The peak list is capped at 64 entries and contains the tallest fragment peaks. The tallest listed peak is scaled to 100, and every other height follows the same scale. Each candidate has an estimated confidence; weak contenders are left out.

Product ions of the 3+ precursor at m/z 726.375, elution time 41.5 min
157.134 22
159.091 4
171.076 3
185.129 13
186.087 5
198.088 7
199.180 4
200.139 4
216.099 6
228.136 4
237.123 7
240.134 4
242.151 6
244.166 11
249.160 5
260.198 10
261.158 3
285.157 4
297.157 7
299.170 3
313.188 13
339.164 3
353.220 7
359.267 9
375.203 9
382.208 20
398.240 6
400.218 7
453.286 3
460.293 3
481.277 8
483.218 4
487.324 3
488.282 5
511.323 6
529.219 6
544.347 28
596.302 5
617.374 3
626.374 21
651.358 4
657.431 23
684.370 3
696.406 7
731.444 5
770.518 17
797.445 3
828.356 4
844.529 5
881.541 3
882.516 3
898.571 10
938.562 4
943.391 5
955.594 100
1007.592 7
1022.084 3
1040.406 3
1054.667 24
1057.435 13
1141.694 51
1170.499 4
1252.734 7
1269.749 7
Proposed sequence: YANHNDLDNIYIFNIIPK (0.90)
Explained intensity: 10%
Cleavages seen: 7 of 17
Order taken from the database: Y1-L7, F13-I16, P17-K18
Peak assignments:
1057.435  b_9
244.166  y_2
1007.592  y_8
529.219  b_9 2+
731.444  y_6
844.529  y_7
943.391  b_8
828.356  b_7
1040.406  b_9-NH3

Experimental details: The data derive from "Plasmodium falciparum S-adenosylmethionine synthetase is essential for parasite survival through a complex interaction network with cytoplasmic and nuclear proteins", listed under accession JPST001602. The sample: organism: Plasmodium falciparum; strain: NF54; extract: streptavidin pull-down of biotinylated proteins; method: nanoLC-MS/MS Orbitrap Exploris 480 DDA positive mode. Protein cleavage by trypsin. Ions fragmented via HCD.